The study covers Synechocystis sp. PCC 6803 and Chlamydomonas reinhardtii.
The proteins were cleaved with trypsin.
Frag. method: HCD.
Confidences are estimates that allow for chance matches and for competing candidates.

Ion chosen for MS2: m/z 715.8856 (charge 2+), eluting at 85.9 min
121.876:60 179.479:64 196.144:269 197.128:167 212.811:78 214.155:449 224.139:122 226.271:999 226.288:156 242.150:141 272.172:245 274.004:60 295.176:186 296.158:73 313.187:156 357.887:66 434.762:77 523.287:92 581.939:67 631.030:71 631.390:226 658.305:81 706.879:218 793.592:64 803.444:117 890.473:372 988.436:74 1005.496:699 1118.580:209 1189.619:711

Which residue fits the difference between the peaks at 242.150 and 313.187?
The spacing comes out at 71.037. That corresponds to alanine (A), residue mass 71.037.

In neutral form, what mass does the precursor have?
1429.757 Da, where the mass equals 2 times (m/z − 1.00728).

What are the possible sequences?
1. QIAIDSGDVFIPR | 0.99

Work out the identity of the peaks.
272.172 y2; 631.390 y5; 803.444 y7; 890.473 y8; 1005.496 y9; 1118.580 y10; 1189.619 y11; 242.150 b2; 313.187 b3; 224.139 b2-18; 295.176 b3-18; 296.158 b3-17; 523.287 b5-18; 214.155 a2; 706.879 precursor-18^2

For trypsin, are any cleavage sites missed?
It has none.

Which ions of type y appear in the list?
y2, y5, y7, y8, y9, y10 and y11.

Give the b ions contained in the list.
b2 and b3.